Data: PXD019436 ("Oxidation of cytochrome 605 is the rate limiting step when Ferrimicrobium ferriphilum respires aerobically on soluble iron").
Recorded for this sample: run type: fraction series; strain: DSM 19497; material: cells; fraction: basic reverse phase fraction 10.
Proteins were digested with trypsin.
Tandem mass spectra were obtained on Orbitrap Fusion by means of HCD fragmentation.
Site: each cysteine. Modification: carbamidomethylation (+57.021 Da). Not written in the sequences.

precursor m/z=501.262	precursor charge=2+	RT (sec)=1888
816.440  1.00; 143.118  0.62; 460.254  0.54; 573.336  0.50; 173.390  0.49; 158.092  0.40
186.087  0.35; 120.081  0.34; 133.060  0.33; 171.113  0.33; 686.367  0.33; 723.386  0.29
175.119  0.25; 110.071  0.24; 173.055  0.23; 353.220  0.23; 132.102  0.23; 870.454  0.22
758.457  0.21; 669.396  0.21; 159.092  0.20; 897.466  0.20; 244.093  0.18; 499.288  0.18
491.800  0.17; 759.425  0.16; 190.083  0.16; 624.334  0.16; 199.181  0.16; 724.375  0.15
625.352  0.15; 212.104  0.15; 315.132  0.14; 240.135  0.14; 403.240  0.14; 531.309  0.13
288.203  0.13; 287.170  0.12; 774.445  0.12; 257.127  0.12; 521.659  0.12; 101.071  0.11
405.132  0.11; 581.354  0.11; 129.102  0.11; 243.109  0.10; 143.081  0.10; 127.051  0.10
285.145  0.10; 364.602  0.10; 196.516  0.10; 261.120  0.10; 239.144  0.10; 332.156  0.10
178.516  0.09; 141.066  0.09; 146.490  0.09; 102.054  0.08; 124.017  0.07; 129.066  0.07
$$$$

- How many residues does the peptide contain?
  The peptide is 9 residues long.

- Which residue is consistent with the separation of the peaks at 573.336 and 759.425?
  They sit 186.089 apart, and that matches tryptophan (W) (residue mass 186.079).

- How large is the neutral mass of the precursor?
  1000.509 Da, obtained as 2 × (m/z − 1.00728).

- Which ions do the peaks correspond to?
  158.092 (a2), 159.092 (Imm-W), 175.119 (y1), 186.087 (b2), 243.109 (b3), 287.170 (y5++), 460.254 (y4), 573.336 (y5), 759.425 (y6), 816.440 (y7), 870.454 (y8-NH3)

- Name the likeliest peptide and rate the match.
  {"NAGWLGLDR": "very high, 98%"}